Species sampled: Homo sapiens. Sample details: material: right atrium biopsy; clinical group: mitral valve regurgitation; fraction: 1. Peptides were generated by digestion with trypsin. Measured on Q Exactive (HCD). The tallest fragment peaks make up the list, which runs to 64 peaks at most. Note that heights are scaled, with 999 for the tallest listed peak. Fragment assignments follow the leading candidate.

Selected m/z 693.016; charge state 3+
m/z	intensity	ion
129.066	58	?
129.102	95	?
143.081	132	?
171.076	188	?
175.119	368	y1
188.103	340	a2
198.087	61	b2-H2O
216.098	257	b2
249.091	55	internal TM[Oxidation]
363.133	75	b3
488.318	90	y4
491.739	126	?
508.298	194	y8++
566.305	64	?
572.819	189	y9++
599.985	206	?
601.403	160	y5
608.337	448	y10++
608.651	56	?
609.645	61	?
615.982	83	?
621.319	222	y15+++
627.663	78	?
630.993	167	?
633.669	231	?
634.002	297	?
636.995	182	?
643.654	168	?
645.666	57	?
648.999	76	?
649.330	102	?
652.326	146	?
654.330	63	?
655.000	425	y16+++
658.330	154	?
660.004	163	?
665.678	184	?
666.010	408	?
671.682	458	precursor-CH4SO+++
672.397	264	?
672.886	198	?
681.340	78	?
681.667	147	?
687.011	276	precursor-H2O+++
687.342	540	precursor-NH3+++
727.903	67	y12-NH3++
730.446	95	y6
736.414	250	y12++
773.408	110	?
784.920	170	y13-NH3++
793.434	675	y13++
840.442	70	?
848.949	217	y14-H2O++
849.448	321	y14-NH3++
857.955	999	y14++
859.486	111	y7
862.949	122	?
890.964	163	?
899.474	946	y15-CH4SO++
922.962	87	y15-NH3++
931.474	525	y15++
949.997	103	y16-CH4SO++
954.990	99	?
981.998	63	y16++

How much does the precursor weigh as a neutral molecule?
Multiplying (m/z − 1.00728) by 3 gives a neutral mass of 2076.026 Da.

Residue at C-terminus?
Residue: arginine (R).

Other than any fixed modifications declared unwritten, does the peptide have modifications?
Yes, modified as follows: oxidation on M3.

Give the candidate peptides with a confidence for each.
NTM[Oxidation]ENQKAEREELSLLR [almost certain, 99%]